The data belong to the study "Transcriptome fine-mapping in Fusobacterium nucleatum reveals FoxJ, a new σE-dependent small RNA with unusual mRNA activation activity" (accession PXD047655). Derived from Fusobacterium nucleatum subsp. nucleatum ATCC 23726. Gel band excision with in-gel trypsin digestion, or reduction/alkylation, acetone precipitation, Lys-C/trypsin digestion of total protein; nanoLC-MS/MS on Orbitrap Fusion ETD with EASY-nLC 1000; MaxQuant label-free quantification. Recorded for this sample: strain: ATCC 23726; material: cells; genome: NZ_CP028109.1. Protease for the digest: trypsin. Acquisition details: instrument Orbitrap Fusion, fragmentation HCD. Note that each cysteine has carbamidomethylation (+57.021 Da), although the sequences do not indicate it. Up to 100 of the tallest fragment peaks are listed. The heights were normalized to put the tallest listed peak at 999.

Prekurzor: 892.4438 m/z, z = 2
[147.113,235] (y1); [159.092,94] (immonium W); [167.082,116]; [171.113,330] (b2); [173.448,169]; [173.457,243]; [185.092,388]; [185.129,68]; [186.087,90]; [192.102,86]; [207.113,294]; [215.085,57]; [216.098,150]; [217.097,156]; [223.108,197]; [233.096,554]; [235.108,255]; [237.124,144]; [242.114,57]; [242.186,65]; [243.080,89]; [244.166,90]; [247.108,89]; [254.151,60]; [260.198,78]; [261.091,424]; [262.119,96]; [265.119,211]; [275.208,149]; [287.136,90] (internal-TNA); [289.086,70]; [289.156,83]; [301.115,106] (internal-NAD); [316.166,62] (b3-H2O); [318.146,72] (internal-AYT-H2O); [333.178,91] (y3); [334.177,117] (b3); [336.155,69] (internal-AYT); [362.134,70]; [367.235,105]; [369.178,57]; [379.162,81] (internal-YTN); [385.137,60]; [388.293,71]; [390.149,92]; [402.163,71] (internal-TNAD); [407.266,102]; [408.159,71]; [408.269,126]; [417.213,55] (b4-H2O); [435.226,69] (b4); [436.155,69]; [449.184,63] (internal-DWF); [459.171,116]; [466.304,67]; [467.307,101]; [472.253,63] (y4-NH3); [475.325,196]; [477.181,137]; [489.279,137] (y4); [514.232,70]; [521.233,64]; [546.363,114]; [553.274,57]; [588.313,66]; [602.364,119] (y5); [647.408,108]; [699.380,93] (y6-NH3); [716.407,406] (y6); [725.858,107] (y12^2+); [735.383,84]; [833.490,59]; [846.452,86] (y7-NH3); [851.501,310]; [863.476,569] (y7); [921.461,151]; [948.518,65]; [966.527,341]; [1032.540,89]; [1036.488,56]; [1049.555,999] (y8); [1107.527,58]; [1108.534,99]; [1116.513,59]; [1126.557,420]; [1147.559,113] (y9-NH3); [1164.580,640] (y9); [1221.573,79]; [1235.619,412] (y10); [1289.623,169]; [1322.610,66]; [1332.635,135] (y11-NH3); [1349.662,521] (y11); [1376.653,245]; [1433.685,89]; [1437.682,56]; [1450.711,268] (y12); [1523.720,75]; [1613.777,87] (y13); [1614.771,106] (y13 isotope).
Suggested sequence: VAYTNADWFNIRGEK
Confidence: 0.99
Competing matches: none found
Calculated monoisotopic mass: 1782.8689 Da | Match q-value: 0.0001 | From protein: Autotransporter beta-domain protein (HMPREF0397_1283, D5RDJ8) | Organism: Fusobacterium nucleatum | Precursor neutral mass: 1782.873 Da